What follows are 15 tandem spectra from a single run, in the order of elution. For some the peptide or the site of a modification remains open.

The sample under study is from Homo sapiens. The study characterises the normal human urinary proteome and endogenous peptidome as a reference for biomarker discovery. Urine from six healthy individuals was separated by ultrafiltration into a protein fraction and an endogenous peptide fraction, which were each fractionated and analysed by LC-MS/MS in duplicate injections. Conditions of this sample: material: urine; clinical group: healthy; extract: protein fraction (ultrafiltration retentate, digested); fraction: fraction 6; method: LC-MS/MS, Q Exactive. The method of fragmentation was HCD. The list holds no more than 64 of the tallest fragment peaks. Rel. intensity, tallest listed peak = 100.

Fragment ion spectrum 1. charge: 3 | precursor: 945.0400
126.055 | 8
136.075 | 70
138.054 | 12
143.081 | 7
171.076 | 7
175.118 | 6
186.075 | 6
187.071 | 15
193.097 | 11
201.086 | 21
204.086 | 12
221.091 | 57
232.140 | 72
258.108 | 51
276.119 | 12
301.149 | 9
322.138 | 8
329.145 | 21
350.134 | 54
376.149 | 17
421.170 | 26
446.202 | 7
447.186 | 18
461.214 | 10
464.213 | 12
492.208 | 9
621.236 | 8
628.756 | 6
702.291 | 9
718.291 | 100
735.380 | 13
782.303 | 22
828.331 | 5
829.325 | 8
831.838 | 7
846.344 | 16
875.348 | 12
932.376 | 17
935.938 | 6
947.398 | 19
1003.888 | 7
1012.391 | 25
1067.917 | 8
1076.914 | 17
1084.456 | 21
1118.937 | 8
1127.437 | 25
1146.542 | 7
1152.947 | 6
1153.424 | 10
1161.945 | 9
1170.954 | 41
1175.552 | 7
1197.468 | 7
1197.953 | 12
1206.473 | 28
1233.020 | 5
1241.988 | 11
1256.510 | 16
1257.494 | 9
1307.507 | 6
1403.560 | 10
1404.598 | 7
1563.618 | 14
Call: YGEAASTEC(cam)NSVC(cam)FGDHTQPC(cam)GGDGR with an M+1 precursor (fairly high)
Peak annotations:
- 136.075: immonium Y
- 143.081: int. AA
- 175.118: y1
- 187.071: int. GE
- 193.097: a2
- 201.086: int. EA
- 221.091: b2
- 232.140: y2
- 258.108: int. GEA
- 301.149: int. NSV
- 322.138: a3
- 329.145: int. GEAA
- 350.134: b3
- 421.170: b4
- 461.214: y5
- 464.213: a5
- 492.208: b5
- 621.236: y6
- 628.756: y12(2+)
- 702.291: y13(2+)
- 718.291: y7
- 782.303: y14(2+)
- 828.331: y8-H2O
- 829.325: y8-NH3
- 831.838: y15(2+)
- 846.344: y8
- 875.348: y16(2+)
- 932.376: y17(2+)
- 947.398: y9
- 1003.888: y18-NH3(2+)
- 1012.391: y18(2+)
- 1067.917: y19-H2O(2+)
- 1076.914: y19(2+)
- 1084.456: y10
- 1127.437: y20(2+)
- 1161.945: y21-H2O(2+)
- 1170.954: y21(2+)
- 1197.468: y22-H2O(2+)
- 1197.953: y22-NH3(2+)
- 1206.473: y22(2+)
- 1241.988: y23(2+)
- 1256.510: y12
- 1403.560: y13
- 1563.618: y14

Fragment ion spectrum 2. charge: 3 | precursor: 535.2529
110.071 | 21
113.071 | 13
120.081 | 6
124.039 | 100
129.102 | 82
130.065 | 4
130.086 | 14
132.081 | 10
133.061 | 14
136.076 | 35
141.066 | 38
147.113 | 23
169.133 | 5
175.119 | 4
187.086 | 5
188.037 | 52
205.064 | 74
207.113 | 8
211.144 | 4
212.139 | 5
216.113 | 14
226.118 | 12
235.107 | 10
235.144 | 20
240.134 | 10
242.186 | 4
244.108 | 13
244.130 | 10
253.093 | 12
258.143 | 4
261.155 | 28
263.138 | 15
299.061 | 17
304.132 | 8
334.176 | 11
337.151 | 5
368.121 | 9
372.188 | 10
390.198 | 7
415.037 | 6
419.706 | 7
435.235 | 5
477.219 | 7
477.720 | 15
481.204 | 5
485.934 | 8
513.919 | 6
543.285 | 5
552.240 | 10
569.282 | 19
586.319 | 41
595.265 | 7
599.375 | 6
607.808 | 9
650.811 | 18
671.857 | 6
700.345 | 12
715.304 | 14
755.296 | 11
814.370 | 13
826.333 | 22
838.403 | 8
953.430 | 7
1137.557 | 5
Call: GM(ox)VYALDHDPVENK (high)
Peak annotations:
- 110.071: immonium H
- 129.102: y1-H2O
- 130.086: y1-NH3
- 136.076: immonium Y
- 141.066: b2-CH4SO
- 147.113: y1
- 187.086: y3-NH3(2+)
- 205.064: b2
- 240.134: b3-CH4SO
- 244.130: y2-NH3
- 261.155: y2
- 304.132: b3
- 334.176: int. VYA
- 368.121: int. DHD
- 372.188: y3-H2O
- 390.198: y3
- 419.706: y7(2+)
- 477.219: y8(2+)
- 481.204: int. LDHD
- 513.919: prec-CH4SO(3+)
- 569.282: y10(2+)
- 586.319: y5
- 650.811: y11(2+)
- 700.345: y12(2+)
- 838.403: y7
- 953.430: y8
- 1137.557: y10

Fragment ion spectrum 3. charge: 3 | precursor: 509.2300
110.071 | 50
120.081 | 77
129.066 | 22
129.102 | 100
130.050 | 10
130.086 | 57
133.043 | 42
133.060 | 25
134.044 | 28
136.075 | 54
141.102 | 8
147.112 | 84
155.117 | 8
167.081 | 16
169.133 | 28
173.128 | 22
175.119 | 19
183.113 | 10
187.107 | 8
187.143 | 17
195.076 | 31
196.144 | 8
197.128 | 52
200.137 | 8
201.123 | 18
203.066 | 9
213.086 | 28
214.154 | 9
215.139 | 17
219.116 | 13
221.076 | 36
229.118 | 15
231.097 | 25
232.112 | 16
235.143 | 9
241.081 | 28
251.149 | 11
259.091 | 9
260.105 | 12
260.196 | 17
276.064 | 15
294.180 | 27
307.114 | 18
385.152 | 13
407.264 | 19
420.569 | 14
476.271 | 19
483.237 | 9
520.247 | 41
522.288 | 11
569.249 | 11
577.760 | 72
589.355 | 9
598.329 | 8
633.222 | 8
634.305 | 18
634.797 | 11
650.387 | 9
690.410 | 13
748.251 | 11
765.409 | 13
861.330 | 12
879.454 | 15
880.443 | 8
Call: EEIDC(cam)NDKDLFK (fairly high)
Peak annotations:
- 120.081: immonium F
- 129.102: y1-H2O
- 130.086: y1-NH3
- 133.043: immonium C(cam)
- 147.112: y1
- 231.097: a2
- 241.081: b2-H2O
- 259.091: b2
- 294.180: y2
- 407.264: y3
- 520.247: y8(2+)
- 522.288: y4
- 569.249: y9-NH3(2+)
- 577.760: y9(2+)
- 634.305: y10(2+)
- 650.387: y5
- 765.409: y6
- 879.454: y7

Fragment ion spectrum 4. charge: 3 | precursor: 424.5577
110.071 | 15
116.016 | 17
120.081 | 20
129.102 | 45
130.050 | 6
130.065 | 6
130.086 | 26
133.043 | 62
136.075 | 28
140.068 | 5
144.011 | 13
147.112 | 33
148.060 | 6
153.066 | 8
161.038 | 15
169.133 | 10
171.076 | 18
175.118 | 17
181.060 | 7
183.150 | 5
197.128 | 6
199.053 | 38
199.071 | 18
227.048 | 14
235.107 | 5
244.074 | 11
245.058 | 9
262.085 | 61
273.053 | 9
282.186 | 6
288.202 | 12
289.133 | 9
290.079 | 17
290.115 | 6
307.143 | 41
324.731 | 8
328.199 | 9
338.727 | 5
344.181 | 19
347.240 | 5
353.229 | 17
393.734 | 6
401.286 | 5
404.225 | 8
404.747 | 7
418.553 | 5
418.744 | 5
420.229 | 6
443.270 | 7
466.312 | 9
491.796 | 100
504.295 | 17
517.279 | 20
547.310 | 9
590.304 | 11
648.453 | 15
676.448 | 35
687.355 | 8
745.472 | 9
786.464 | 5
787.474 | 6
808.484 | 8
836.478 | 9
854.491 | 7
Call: C(cam)EPVRIPLC(cam)K (high)
Peak annotations:
- 129.102: y1-H2O
- 130.086: y1-NH3
- 133.043: a1
- 147.112: y1
- 169.133: int. PV-CO
- 197.128: int. PV
- 262.085: a2
- 289.133: y2-H2O
- 290.079: b2
- 290.115: y2-NH3
- 307.143: y2
- 328.199: y8(3+)
- 353.229: int. PVR
- 393.734: y6(2+)
- 418.553: prec-H2O(3+)
- 420.229: y3
- 443.270: y7(2+)
- 466.312: int. PVRI
- 491.796: y8(2+)
- 517.279: y4
- 547.310: y9-H2O(2+)
- 676.448: int. PVRIPL
- 786.464: y6

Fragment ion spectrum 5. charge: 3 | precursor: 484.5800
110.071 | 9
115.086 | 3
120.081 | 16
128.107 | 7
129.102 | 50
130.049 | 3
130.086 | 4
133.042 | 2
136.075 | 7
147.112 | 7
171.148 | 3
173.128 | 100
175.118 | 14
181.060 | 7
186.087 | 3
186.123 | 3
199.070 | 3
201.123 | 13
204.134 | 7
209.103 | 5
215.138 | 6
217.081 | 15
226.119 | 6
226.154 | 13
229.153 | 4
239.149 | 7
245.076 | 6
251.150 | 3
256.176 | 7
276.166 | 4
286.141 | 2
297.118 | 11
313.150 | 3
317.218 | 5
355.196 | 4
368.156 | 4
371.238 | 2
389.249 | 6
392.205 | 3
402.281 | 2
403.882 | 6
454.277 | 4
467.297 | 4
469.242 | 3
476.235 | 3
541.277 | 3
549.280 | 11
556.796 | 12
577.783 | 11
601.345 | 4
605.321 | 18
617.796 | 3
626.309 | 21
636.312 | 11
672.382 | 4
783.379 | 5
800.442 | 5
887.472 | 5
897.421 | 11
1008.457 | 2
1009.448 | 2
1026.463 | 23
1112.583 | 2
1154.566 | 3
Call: SIPKENFSC(cam)LTR (high)
Peak annotations:
- 120.081: immonium F
- 133.042: immonium C(cam)
- 173.128: a2
- 175.118: y1
- 186.123: y3-H2O(2+)
- 201.123: b2
- 215.138: int. LT
- 226.154: int. PK
- 276.166: y2
- 355.196: int. PKE
- 371.238: y3-H2O
- 389.249: y3
- 469.242: int. PKEN
- 549.280: y4
- 577.783: y9(2+)
- 617.796: y10-NH3(2+)
- 626.309: y10(2+)
- 636.312: y5
- 783.379: y6
- 897.421: y7
- 1008.457: y8-H2O
- 1026.463: y8
- 1154.566: y9

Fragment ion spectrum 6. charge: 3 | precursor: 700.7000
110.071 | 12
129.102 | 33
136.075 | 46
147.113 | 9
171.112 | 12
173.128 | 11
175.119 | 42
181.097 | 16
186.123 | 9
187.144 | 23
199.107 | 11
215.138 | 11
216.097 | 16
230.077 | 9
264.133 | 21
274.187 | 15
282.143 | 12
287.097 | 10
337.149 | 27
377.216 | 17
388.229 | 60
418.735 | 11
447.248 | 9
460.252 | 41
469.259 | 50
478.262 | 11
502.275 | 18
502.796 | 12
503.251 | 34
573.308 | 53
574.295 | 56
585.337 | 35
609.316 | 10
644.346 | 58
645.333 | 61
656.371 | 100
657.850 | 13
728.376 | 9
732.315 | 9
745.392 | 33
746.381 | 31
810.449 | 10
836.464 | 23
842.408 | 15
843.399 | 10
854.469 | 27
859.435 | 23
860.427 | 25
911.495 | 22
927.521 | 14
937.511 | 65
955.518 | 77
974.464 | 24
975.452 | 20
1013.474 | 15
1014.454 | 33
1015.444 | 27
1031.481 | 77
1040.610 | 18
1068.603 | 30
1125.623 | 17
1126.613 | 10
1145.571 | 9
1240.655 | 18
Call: SLRVEAPTTLGDNTAANNVR with an M+1 precursor (fairly high)
Peak annotations:
- 171.112: int. LG
- 173.128: a2
- 175.119: y1
- 181.097: int. PT-H2O
- 187.144: int. TL-CO
- 199.107: int. PT
- 215.138: int. TL
- 216.097: int. NT
- 230.077: int. DN
- 274.187: y2
- 287.097: int. GDN
- 377.216: b7(2+)
- 388.229: y3
- 418.735: b8-H2O(2+)
- 469.259: b9-H2O(2+)
- 478.262: b9(2+)
- 502.275: y4
- 573.308: y5
- 585.337: b5
- 644.346: y6
- 656.371: b6
- 728.376: b14(2+)
- 745.392: y7
- 836.464: b8-H2O
- 842.408: y8-NH3
- 854.469: b8
- 859.435: y8
- 927.521: a9
- 937.511: b9-H2O
- 955.518: b9
- 974.464: y9
- 1013.474: y10-H2O
- 1014.454: y10-NH3
- 1031.481: y10
- 1040.610: a10
- 1068.603: b10
- 1125.623: b11
- 1240.655: b12

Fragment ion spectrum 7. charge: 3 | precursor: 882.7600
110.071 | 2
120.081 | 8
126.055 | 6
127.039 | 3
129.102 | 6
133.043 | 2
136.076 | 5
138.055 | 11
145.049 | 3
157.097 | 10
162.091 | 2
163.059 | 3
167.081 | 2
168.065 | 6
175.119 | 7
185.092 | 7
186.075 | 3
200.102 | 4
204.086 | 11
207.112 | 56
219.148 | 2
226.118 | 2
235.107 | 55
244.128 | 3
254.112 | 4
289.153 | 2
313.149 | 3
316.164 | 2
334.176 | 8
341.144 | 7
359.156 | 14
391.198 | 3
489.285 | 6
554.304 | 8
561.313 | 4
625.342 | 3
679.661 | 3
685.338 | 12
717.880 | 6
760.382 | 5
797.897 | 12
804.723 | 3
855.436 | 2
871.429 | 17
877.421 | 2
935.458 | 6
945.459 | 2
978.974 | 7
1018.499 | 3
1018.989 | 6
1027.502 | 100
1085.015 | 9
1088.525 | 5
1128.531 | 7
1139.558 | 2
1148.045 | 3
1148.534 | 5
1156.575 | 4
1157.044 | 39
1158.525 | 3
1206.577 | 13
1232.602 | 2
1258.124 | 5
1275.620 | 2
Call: SFVGSDPSQFC(cam)GQQGSPLGRPPGQR (fairly high)
Peak annotations:
- 120.081: immonium F
- 129.102: int. VG-CO
- 133.043: immonium C(cam)
- 157.097: int. VG
- 167.081: int. PS-H2O
- 175.119: y1
- 185.092: int. PS
- 207.112: a2
- 226.118: int. VGS-H2O
- 235.107: b2
- 244.128: int. VGS
- 313.149: int. PSQ
- 316.164: b3-H2O
- 334.176: b3
- 359.156: int. VGSD
- 391.198: b4
- 489.285: y9(2+)
- 554.304: y5
- 561.313: y11(2+)
- 625.342: y12(2+)
- 717.880: y14(2+)
- 797.897: y15(2+)
- 804.723: y23(3+)
- 871.429: y16(2+)
- 935.458: y17(2+)
- 978.974: y18(2+)
- 1018.499: y19-H2O(2+)
- 1018.989: y19-NH3(2+)
- 1027.502: y19(2+)
- 1085.015: y20(2+)
- 1128.531: y21(2+)
- 1148.045: y22-H2O(2+)
- 1148.534: y22-NH3(2+)
- 1157.044: y22(2+)
- 1206.577: y23(2+)

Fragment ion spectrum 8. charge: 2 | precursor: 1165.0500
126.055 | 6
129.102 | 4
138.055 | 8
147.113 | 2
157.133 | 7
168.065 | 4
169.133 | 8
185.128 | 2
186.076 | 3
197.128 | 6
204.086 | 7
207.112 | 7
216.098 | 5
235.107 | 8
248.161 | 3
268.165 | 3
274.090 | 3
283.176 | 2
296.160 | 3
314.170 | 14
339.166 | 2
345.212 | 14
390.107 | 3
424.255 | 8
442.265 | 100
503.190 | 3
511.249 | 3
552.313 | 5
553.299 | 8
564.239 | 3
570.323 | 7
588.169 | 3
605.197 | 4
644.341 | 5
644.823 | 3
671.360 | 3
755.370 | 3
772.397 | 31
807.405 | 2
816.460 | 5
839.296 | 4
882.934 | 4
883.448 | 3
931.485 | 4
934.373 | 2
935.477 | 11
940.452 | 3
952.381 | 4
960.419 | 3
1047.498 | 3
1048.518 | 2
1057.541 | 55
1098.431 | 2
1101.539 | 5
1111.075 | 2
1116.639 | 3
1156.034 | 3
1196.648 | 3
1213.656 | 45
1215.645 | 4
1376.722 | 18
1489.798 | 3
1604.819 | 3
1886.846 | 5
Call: SFSQNC(cam)DIYPGKDFVQPPTK with an M+1 precursor (fairly high)
Peak annotations:
- 129.102: y1-H2O
- 147.113: y1
- 207.112: a2
- 216.098: int. SQ
- 235.107: b2
- 248.161: y2
- 283.176: int. PGK
- 296.160: int. PPT
- 345.212: y3
- 390.107: int. NC(cam)D
- 424.255: y4-H2O
- 442.265: y4
- 503.190: int. NC(cam)DI
- 552.313: y5-H2O
- 553.299: y5-NH3
- 564.239: b5
- 570.323: y5
- 644.341: int. PGKDFV
- 816.460: y7
- 839.296: b7
- 882.934: y15(2+)
- 931.485: y8
- 934.373: b8-H2O
- 952.381: b8
- 1047.498: y18(2+)
- 1156.034: prec-NH3(2+)
- 1213.656: y11
- 1376.722: y12
- 1489.798: y13
- 1604.819: y14
- 1886.846: b16

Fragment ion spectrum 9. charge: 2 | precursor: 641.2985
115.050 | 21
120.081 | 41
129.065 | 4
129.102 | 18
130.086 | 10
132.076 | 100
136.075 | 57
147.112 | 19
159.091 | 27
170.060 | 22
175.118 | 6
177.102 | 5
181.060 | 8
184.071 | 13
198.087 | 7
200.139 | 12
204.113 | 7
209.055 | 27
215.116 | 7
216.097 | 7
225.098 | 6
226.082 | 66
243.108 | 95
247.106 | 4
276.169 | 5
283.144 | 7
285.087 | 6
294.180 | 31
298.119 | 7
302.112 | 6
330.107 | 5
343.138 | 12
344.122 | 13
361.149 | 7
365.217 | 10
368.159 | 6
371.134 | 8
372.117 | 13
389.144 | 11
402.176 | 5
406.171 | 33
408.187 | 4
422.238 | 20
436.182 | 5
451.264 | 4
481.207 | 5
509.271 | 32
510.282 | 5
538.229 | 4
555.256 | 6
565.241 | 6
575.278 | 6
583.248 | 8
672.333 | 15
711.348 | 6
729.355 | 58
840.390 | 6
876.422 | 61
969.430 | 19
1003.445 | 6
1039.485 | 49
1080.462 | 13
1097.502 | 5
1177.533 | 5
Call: NQYFGYSGAFK (high)
Peak annotations:
- 120.081: immonium F
- 129.065: int. GA
- 129.102: y1-H2O
- 130.086: y1-NH3
- 136.075: immonium Y
- 147.112: y1
- 198.087: int. SGA-H2O
- 215.116: a2
- 216.097: int. SGA
- 225.098: b2-H2O
- 226.082: b2-NH3
- 243.108: b2
- 276.169: y2-H2O
- 294.180: y2
- 365.217: y3
- 368.159: int. YFG
- 389.144: b3-NH3
- 406.171: b3
- 422.238: y4
- 509.271: y5
- 672.333: y6
- 711.348: y7-H2O
- 729.355: y7
- 876.422: y8
- 1039.485: y9

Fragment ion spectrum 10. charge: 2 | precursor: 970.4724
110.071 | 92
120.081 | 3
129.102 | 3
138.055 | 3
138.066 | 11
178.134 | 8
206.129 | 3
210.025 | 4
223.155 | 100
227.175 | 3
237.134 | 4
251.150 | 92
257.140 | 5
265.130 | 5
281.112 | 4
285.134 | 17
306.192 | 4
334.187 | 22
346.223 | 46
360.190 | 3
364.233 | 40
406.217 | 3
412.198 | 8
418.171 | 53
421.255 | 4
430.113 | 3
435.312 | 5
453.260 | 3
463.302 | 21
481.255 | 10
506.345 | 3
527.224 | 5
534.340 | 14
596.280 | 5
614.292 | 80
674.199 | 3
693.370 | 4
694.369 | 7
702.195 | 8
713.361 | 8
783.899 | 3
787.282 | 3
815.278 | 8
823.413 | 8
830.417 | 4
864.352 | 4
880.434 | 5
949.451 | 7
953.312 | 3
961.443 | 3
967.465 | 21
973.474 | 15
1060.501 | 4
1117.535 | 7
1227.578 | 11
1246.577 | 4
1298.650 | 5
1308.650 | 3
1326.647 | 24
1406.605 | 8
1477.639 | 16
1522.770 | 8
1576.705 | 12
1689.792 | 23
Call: HIIVAC(cam)EGSPYVPVHFD (high)
Peak annotations:
- 110.071: immonium H
- 120.081: immonium F
- 223.155: a2
- 227.175: int. II
- 237.134: int. VH
- 251.150: b2
- 257.140: int. HF-CO
- 281.112: y2
- 285.134: int. HF
- 334.187: int. PVH
- 346.223: b3-H2O
- 360.190: int. PYV
- 364.233: b3
- 418.171: y3
- 463.302: b4
- 481.255: int. PVHF
- 506.345: a5
- 534.340: b5
- 596.280: y5-H2O
- 614.292: y5
- 693.370: int. PYVPVH
- 694.369: b6
- 713.361: y6
- 823.413: b7
- 830.417: b15(2+)
- 880.434: b8
- 949.451: b9-H2O
- 967.465: b9
- 973.474: y8
- 1060.501: y9
- 1117.535: y10
- 1227.578: b11
- 1246.577: y11
- 1298.650: a12
- 1308.650: b12-H2O
- 1326.647: b12
- 1406.605: y12
- 1477.639: y13
- 1522.770: b14
- 1576.705: y14
- 1689.792: y15

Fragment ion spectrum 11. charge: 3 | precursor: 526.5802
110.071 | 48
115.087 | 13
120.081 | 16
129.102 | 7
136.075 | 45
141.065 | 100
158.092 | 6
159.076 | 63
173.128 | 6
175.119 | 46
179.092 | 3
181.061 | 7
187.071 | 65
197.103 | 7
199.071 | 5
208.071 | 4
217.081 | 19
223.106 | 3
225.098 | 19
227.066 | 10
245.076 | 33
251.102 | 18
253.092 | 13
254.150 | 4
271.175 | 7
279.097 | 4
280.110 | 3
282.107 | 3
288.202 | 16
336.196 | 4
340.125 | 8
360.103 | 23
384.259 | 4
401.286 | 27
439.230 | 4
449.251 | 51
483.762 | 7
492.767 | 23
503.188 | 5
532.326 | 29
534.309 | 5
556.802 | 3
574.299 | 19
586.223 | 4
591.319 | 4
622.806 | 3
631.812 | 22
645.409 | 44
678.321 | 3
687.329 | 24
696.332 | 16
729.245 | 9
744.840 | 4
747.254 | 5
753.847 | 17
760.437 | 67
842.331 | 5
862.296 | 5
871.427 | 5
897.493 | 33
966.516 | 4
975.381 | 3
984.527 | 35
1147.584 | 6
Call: ADEDYSHDLMLLR (high)
Peak annotations:
- 110.071: immonium H
- 136.075: immonium Y
- 158.092: y1-NH3
- 159.076: a2
- 175.119: y1
- 187.071: b2
- 197.103: int. SH-CO
- 217.081: int. DE-CO
- 223.106: int. YS-CO
- 225.098: int. SH
- 227.066: int. DE-H2O
- 245.076: int. DE
- 251.102: int. YS
- 253.092: int. HD
- 271.175: y2-NH3
- 279.097: int. DY
- 288.202: y2
- 340.125: int. SHD
- 360.103: int. DED
- 384.259: y3-NH3
- 401.286: y3
- 449.251: y7(2+)
- 483.762: y8-H2O(2+)
- 492.767: y8(2+)
- 503.188: int. DYSH
- 532.326: y4
- 574.299: y9(2+)
- 622.806: y10-H2O(2+)
- 631.812: y10(2+)
- 645.409: y5
- 687.329: y11-H2O(2+)
- 696.332: y11(2+)
- 744.840: y12-H2O(2+)
- 753.847: y12(2+)
- 760.437: y6
- 897.493: y7
- 966.516: y8-H2O
- 984.527: y8
- 1147.584: y9

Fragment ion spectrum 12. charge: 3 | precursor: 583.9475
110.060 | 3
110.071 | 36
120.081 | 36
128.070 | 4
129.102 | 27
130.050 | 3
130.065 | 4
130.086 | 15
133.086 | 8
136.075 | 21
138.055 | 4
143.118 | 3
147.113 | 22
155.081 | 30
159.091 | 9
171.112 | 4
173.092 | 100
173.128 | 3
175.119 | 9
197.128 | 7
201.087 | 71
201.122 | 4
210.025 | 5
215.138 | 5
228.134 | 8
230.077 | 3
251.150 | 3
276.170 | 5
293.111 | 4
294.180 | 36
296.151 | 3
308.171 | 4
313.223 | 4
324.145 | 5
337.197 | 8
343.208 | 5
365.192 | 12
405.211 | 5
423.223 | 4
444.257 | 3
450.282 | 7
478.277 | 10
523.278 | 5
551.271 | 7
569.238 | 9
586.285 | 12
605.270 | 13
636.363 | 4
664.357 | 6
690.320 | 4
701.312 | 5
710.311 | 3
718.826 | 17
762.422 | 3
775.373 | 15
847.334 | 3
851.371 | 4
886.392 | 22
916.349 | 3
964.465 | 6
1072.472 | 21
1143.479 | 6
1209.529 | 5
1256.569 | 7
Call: AELGGLHWGQDYEFK (high)
Peak annotations:
- 110.071: immonium H
- 120.081: immonium F
- 129.102: y1-H2O
- 130.086: y1-NH3
- 136.075: immonium Y
- 143.118: int. LG-CO
- 147.113: y1
- 159.091: immonium W
- 171.112: int. LG
- 173.092: a2
- 201.087: b2
- 228.134: int. LGG
- 251.150: int. LH
- 276.170: y2-H2O
- 293.111: int. YE
- 294.180: y2
- 296.151: int. HW-CO
- 308.171: int. GLH
- 324.145: int. HW
- 365.192: int. GGLH
- 405.211: y3-H2O
- 423.223: y3
- 586.285: y4
- 605.270: y9(2+)
- 690.320: y11(2+)
- 701.312: y5
- 718.826: y12(2+)
- 775.373: y13(2+)
- 886.392: y7
- 1072.472: y8
- 1209.529: y9

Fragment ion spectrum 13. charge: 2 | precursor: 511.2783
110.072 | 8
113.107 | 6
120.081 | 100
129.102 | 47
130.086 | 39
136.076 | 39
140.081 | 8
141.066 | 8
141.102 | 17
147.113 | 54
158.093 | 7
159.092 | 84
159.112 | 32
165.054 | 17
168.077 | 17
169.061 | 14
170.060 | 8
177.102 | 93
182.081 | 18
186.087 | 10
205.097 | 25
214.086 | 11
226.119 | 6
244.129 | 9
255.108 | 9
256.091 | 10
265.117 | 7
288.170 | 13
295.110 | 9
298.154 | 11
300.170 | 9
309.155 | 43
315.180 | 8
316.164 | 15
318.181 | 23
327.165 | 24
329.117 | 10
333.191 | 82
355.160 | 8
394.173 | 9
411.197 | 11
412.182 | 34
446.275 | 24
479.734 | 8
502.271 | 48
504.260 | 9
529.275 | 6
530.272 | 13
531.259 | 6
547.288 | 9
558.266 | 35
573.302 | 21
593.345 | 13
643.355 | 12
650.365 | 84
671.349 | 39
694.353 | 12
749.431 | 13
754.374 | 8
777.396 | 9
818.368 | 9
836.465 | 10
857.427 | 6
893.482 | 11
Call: QGSVGFLWK (high)
Peak annotations:
- 120.081: immonium F
- 129.102: y1-H2O
- 130.086: y1-NH3
- 147.113: y1
- 158.093: a2
- 159.092: immonium W
- 168.077: b2-H2O
- 169.061: b2-NH3
- 177.102: int. GF-CO
- 186.087: b2
- 205.097: int. GF
- 226.119: int. GSV-H2O
- 244.129: int. GSV
- 255.108: b3-H2O
- 256.091: b3-NH3
- 300.170: int. LW
- 315.180: y2-H2O
- 316.164: y2-NH3
- 318.181: int. GFL
- 333.191: y2
- 355.160: b4-NH3
- 411.197: b5-H2O
- 412.182: b5-NH3
- 446.275: y3
- 502.271: prec-H2O(2+)
- 504.260: int. GFLW
- 558.266: b6-H2O
- 593.345: y4
- 650.365: y5
- 671.349: b7-H2O
- 749.431: y6
- 836.465: y7
- 857.427: b8-H2O
- 893.482: y8

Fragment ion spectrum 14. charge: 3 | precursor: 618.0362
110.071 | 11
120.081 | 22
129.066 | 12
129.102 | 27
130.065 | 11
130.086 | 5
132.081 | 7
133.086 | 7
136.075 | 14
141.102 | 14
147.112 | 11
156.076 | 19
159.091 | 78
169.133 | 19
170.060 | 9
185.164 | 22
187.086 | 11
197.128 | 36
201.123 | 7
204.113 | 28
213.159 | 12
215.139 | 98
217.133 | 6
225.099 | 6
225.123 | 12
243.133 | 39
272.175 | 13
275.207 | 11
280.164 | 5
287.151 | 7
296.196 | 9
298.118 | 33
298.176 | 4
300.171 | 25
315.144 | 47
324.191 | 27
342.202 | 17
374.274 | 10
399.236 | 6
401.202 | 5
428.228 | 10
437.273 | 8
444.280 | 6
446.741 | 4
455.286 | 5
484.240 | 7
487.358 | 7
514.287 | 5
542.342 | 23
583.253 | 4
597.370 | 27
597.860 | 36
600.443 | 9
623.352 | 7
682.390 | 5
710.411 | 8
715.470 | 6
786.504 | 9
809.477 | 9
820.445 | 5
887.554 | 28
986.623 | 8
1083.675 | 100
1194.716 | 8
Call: EIVLWQPVTADLIVKK (high)
Peak annotations:
- 129.102: y1-H2O
- 130.086: y1-NH3
- 147.112: y1
- 159.091: immonium W
- 169.133: int. PV-CO
- 185.164: int. IV-CO
- 197.128: int. PV
- 201.123: int. VT
- 213.159: int. IV
- 215.139: a2
- 225.123: b2-H2O
- 243.133: b2
- 272.175: int. LW-CO
- 275.207: y2
- 280.164: int. PVT-H2O
- 287.151: int. WQ-CO
- 298.176: int. PVT
- 300.171: int. LW
- 315.144: int. WQ
- 324.191: b3-H2O
- 342.202: b3
- 374.274: y3
- 399.236: int. VLW
- 401.202: int. TADL
- 428.228: int. LWQ
- 437.273: b4-H2O
- 444.280: y8(2+)
- 455.286: b4
- 484.240: int. PVTAD
- 487.358: y4
- 542.342: y10(2+)
- 597.370: y11-H2O(2+)
- 597.860: y11-NH3(2+)
- 600.443: y5
- 623.352: b5-H2O
- 715.470: y6
- 786.504: y7
- 887.554: y8
- 986.623: y9
- 1083.675: y10
- 1194.716: y11-NH3

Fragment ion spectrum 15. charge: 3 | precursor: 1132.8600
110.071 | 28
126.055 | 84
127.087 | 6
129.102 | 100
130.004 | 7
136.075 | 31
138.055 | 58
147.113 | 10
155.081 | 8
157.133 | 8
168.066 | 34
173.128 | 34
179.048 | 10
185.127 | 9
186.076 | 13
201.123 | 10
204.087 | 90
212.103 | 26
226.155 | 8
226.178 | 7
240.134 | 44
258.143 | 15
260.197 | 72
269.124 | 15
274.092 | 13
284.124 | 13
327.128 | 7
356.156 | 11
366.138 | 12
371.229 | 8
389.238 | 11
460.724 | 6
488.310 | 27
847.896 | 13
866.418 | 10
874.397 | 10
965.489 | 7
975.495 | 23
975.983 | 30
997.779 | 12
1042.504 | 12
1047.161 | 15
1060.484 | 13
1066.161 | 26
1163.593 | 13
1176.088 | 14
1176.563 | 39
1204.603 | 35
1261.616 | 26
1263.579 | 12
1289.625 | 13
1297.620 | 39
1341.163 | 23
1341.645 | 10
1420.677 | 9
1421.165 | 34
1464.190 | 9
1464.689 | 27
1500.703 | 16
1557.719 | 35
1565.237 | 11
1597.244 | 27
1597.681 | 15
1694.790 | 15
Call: SLGPNSC(cam)SAN(deam)GPGLYLIHGPNLYC(cam)YSDVEKL (medium); else SLGPN(deam)SC(cam)SANGPGLYLIHGPNLYC(cam)YSDVEKL (very low)
Positional isomers that this scan does not fully resolve.
Peak annotations, assuming the first:
- 110.071: immonium H
- 136.075: immonium Y
- 173.128: a2
- 201.123: b2
- 212.103: int. GPG
- 240.134: b3-H2O
- 258.143: b3
- 260.197: y2
- 269.124: int. GPN
- 327.128: int. N(deam)GPG
- 356.156: int. GPNS
- 371.229: y3-H2O
- 389.238: y3
- 488.310: y4
- 847.896: y14(2+)
- 1042.504: y17(2+)
- 1047.161: y28(3+)
- 1066.161: y29(3+)
- 1176.088: y20(2+)
- 1204.603: y21(2+)
- 1263.579: b24-H2O(2+)
- 1289.625: y10
- 1297.620: y23(2+)
- 1341.163: y24(2+)
- 1421.165: y25(2+)
- 1464.689: y26(2+)
- 1500.703: y12
- 1557.719: y13
- 1694.790: y14